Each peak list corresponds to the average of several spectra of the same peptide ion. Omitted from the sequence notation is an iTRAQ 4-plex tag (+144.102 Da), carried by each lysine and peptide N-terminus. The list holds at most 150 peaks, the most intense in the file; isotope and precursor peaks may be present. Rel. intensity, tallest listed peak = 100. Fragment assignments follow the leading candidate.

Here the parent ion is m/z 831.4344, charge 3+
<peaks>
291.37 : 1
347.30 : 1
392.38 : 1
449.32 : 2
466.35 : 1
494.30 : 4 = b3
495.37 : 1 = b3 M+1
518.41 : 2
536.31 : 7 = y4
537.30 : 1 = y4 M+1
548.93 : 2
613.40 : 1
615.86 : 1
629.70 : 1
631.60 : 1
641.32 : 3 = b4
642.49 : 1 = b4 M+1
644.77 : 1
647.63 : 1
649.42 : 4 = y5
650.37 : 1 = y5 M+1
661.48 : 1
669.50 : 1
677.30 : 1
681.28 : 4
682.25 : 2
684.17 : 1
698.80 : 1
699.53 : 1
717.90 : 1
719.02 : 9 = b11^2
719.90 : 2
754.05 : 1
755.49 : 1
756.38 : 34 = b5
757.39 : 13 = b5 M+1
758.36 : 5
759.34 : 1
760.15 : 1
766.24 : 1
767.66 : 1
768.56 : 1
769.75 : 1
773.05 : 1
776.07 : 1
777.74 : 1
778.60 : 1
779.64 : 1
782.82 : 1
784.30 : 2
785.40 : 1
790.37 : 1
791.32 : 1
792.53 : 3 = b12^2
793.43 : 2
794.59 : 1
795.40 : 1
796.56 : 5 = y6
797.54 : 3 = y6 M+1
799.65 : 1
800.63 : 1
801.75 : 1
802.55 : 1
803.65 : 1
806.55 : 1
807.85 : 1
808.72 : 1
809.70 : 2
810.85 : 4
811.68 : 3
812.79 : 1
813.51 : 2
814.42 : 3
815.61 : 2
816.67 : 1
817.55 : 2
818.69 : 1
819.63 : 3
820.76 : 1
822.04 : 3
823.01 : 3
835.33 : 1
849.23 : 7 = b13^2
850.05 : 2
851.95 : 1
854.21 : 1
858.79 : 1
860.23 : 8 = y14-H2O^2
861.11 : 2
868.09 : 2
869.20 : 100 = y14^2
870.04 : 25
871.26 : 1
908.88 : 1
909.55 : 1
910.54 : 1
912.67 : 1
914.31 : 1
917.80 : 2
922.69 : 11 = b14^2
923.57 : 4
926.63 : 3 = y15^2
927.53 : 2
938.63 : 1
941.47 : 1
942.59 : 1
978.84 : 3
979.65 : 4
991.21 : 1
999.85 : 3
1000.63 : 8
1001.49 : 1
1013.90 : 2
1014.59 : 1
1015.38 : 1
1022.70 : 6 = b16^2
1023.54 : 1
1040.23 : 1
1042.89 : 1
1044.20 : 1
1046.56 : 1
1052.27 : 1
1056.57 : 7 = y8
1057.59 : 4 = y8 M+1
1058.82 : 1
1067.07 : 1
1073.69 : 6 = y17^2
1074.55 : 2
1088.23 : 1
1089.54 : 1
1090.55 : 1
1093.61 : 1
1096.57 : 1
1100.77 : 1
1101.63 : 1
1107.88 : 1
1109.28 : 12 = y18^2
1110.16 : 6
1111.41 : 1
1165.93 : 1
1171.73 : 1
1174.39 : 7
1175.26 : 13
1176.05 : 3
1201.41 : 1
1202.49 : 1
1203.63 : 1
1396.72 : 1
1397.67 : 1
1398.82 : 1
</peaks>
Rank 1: MAFFDPSRPQDFLFISGTK, probability 0.99
Molecular formula: C111[13C]6H174N26[15N]2O30S; Cleavages seen: 11 of 18; From protein: ATP sulfurylase 1, chloroplastic (APS1, Q9LIK9); Residues: 400-418; Protein's organism: Arabidopsis thaliana

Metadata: Organism of origin: Arabidopsis thaliana. Spectra were acquired by CID fragmentation. Fragment masses are of low resolution, good to about 0.5 m/z.